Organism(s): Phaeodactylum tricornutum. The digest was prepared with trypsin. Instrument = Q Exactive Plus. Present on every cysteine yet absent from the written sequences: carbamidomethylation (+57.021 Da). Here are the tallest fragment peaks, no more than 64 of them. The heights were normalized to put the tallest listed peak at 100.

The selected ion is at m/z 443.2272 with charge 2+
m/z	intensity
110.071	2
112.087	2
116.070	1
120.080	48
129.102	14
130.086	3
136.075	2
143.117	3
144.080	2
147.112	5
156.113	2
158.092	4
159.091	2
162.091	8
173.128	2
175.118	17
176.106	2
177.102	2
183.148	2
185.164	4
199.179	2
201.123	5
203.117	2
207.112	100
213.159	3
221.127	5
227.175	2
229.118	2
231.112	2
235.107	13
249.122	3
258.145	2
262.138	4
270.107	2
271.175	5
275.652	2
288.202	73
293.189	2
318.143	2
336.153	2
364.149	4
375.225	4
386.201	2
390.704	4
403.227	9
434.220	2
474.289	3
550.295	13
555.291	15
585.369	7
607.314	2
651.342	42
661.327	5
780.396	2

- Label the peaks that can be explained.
  - y1, 175.118
- y2, 288.202
- y3, 403.227
- y4, 550.295
- y4++, 275.652
- y5, 651.342
- b2, 235.107
- b3, 336.153
- y1-NH3, 158.092
- y2-NH3, 271.175
- y3-NH3, 386.201
- y6-H2O, 780.396
- y6-H2O++, 390.704
- b3-H2O, 318.143
- a2, 207.112
- parent-H2O++, 434.220
- DI-CO internal, 201.123
- FT-CO internal, 221.127
- DI internal, 229.118
- FT-H2O internal, 231.112
- FT internal, 249.122
- TFD internal, 364.149
- imm(R-NH3), 112.087
- imm(F), 120.080

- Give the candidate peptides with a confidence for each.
  1. SFTFDIR: high

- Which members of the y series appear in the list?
  y1, y2, y3, y4 and y5.

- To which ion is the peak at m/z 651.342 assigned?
  m/z 651.342 is due to y5, that is, the last 5 residues (TFDIR), charge 1+.

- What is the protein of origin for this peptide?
  Large ribosomal subunit protein uL11m (PTTT1_LOCUS46805, A0A8J9TLK3), residues 60 to 66.

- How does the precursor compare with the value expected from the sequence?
  The calculated m/z equals 443.2269; accordingly, the error equals +0.7 ppm.